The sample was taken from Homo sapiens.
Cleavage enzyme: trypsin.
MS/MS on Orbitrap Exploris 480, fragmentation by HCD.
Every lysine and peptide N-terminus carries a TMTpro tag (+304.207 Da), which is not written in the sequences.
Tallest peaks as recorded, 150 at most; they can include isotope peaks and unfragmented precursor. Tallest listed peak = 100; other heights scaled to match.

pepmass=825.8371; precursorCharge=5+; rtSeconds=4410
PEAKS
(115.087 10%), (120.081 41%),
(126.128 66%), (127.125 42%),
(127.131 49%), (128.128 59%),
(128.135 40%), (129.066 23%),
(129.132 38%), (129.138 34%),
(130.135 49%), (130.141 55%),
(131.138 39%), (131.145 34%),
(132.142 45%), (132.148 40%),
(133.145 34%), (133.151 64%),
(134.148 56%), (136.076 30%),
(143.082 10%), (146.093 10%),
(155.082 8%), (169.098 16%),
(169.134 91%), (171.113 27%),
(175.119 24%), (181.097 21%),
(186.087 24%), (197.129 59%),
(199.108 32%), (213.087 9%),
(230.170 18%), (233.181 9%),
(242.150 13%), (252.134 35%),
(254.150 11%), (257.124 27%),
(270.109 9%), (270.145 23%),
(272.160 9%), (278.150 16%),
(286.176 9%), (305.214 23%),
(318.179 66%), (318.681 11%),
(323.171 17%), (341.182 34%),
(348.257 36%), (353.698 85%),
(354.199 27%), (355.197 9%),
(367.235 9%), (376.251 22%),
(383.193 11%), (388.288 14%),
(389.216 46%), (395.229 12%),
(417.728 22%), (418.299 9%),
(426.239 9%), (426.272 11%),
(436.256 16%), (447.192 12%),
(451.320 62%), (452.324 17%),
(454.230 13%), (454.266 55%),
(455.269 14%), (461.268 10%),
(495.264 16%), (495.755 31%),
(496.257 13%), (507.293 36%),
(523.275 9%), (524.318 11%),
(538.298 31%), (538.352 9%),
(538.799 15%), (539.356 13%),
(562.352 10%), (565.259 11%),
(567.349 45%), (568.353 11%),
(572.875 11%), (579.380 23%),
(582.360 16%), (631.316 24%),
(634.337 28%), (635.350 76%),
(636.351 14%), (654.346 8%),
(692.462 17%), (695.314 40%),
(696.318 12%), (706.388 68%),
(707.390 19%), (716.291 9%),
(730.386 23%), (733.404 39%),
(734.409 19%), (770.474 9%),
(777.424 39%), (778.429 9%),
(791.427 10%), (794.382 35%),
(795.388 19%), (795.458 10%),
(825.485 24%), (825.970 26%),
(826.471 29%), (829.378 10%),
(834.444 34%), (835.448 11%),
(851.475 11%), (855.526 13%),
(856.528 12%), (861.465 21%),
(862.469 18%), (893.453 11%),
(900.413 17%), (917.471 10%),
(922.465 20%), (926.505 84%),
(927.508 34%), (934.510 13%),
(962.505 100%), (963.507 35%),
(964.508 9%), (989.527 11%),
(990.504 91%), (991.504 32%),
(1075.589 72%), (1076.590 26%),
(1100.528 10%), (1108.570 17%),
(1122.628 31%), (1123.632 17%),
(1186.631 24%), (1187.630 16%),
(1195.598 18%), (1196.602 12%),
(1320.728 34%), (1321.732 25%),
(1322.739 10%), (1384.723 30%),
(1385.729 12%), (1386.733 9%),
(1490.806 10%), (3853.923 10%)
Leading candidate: AMQAAGQIPATALLPTM[Oxidation]TPDGLAVTPTPVPVVGSQM[Oxidation]TR
ID confidence: 90%
Elemental formula: C173[13C]7H303N45[15N]2O56S3 | Explained intensity: 61% | Neutral mass: 4124.149 Da
Peak identities: 962.505 b7, 990.504 y9, 926.505 y9-CH4SO, 635.350 b3, 1075.589 b8, 706.388 b4, 126.128 reporter, 133.151 reporter, 128.128 reporter, 134.148 reporter, 454.266 PATAL internal, 130.141 reporter, 130.135 reporter, 127.131 reporter, 132.142 reporter, 567.349 PATALL internal, 127.125 reporter, 695.314 y6, 132.148 reporter, 128.135 reporter, 131.138 reporter, 777.424 b5, 129.132 reporter, 507.293 b2, 348.257 a1, 252.134 PAT-H2O internal, 963.507 b7 isotope, 794.382 y7, 927.508 y9-CH4SO isotope, 341.182 PATA internal, 834.444 b6, 129.138 reporter, 131.145 reporter, 133.145 reporter, 1320.728 y13-CH4SO, 991.504 y9 isotope, 495.755 y9^2, 1122.628 y11-CH4SO, 1384.723 y13, 257.124 AGQ internal, 1076.590 b8 isotope, 1321.732 y13-CH4SO isotope, 175.119 y1, 1186.631 y11, 631.316 y6-CH4SO, 305.214 whole tag, 730.386 y7-CH4SO, 270.145 PAT internal, 376.251 b1, 707.390 b4 isotope, 795.388 y7 isotope, 1123.632 y11-CH4SO isotope, 1187.630 y11 isotope, 455.269 PATAL internal isotope, 636.351 b3 isotope, 934.510 a7, 242.150 GLA internal, 496.257 y9^2 isotope, 454.230 PDGLA internal, 696.318 y6 isotope, 395.229 PTPV internal, 1385.729 y13 isotope, 447.192 PTM[Oxidation]T internal, 568.353 PATALL internal isotope, 835.448 b6 isotope, 254.150 AVT-H2O internal, 893.453 y8, 383.193 PDGL internal, 1322.739 y13-CH4SO 2nd isotope, 272.160 AVT internal, 1386.733 y13 2nd isotope, 964.508 b7 2nd isotope, 286.176 TAL internal, 270.109 PDG internal, 778.429 b5 isotope